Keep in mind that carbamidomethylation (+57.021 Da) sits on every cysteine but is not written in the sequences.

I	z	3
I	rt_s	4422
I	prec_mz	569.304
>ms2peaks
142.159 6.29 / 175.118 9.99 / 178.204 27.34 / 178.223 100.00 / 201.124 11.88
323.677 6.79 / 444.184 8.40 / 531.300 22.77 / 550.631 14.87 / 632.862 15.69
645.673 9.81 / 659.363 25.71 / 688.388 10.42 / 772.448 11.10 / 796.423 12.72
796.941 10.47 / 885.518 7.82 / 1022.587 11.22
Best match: [-17.0265]-QAMQK[+114.0429]HLLQGWLR, probability 0.99
Theoretical neutral mass: 1704.8882 Da
Backbone bonds with an ion: 7 of 12
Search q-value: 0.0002
Protein's organism: Homo sapiens
Residues the ladder does not order: Q1-Q4, G10-L12
Fragment assignments: y5 (659.363); y4 (531.300); y9^2+ (632.862); y8 (1022.587); y6 (772.448); y10-NH3^2+ (688.388); y1 (175.118); y7 (885.518)

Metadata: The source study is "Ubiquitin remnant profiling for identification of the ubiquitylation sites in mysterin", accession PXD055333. Species sampled: Homo sapiens. The digestion used trypsin. Tandem mass spectra were obtained on Orbitrap Fusion Lumos by means of HCD fragmentation.